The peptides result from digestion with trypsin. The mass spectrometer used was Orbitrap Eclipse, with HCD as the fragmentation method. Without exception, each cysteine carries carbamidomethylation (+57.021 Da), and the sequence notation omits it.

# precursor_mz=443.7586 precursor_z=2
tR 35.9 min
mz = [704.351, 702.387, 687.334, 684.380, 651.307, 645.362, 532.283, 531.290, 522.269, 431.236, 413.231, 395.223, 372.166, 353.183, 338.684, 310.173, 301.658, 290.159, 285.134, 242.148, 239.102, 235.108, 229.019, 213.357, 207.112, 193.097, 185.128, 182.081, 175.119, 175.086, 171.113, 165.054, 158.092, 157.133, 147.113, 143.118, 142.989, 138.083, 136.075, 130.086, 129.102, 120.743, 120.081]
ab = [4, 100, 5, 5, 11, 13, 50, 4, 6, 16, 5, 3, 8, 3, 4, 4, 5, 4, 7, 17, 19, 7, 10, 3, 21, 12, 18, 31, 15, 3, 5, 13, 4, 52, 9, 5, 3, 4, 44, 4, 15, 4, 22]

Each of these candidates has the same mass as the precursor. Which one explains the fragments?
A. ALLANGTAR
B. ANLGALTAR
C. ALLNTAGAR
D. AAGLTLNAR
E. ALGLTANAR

E - ALGLTANAR. Matches among the b and y ions: 3 for A, 1 for B, 3 for C, 1 for D and 7 for E.

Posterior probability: 99%
Ion assignments: 143.118 int LG-CO; 157.133 a2; 158.092 y1-NH3; 171.113 int LG; 175.119 y1; 185.128 b2; 242.148 b3; 431.236 y4; 532.283 y5; 645.362 y6; 684.380 y7-H2O; 702.387 y7